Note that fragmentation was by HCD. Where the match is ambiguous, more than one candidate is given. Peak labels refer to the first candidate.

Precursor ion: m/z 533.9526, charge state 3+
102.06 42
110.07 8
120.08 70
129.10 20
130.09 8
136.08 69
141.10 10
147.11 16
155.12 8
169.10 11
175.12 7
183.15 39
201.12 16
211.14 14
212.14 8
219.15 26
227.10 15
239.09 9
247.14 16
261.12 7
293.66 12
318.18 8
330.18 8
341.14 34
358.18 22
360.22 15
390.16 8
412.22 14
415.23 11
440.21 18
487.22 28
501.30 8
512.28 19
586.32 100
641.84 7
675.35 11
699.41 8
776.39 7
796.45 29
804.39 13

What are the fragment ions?
147.11: y1; 360.22: y3; 586.32: y5; 293.66: y5^2+; 699.41: y6; 796.45: y7; 641.84: y11^2+; 247.14: b2; 318.18: b3; 415.23: b4; 512.28: b5; 675.35: b6; 804.39: b7; 129.10: y1-18; 130.09: y1-17; 219.15: a2; 776.39: a7; 141.10: int AP-28; 169.10: int AP; 183.15: int PL-28; 211.14: int PL; 227.10: int EP; 261.12: int PY; 341.14: int PEN; 358.18: int PPY; 390.16: int PYE; 440.21: int PENV; 487.22: int PPYE; 102.06: E immonium; 120.08: F immonium; 136.08: Y immonium

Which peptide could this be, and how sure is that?
VFAPPYEPLPENVK
Confidence: 0.99

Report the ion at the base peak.
The identity of the m/z 586.32 peak is y5: the last 5 residues (PENVK), charge 1+.